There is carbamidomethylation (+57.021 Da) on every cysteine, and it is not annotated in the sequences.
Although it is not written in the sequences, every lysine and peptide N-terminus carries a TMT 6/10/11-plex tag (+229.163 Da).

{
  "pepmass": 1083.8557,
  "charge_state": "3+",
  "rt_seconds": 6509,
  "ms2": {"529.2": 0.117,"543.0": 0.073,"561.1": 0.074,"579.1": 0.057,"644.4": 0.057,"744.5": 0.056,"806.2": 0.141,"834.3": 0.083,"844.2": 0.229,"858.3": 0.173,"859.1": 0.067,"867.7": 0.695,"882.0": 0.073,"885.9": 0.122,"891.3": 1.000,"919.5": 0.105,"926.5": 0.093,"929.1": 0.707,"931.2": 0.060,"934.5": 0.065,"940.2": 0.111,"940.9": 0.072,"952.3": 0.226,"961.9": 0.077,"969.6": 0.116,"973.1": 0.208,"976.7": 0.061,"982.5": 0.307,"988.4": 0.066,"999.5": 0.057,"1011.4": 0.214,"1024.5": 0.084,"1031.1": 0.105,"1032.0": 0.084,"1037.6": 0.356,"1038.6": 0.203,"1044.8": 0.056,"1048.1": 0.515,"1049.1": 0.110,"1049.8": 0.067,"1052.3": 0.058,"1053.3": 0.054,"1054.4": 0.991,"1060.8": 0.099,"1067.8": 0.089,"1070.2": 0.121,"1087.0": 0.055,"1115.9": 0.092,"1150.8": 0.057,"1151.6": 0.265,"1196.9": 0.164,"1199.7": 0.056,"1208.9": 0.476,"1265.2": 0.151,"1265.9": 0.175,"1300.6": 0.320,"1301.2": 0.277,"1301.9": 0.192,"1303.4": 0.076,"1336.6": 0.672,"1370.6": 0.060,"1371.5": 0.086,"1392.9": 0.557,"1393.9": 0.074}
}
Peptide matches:
* LADDVDLEQVANETHGHVGADLAALCSEA - 99%
Intensity explained: 63% | Protein's organism: Mus musculus | Order not shown by the fragments: L1-D3, V5-D6, L7-V10, N12-H15, G16-H17, A20-D21, S27-E28
Interpreted peaks:
ion	m/z
b3	529.2
y5	579.1
b4	644.4
b21³⁺	806.2
y8	834.3
b6	858.3
b6 13C	859.1
b23³⁺	867.7
b24³⁺	891.3
y18²⁺	926.5
b25³⁺	929.1
y19²⁺	961.9
b26³⁺	982.5
y20²⁺ or b27³⁺	1011.4
b17²⁺	1037.6
b28³⁺	1054.4
b18²⁺	1087.0
b19²⁺	1115.9
y23²⁺	1196.9
b21-H2O²⁺	1199.7
b21²⁺	1208.9
b22²⁺	1265.2
b23²⁺	1300.6
b24²⁺	1336.6
y14	1370.6
b25²⁺	1392.9

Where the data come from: Source species: Mus musculus. The protease used was trypsin. Frag. method: CID. Fragment tolerance: 0.5 m/z.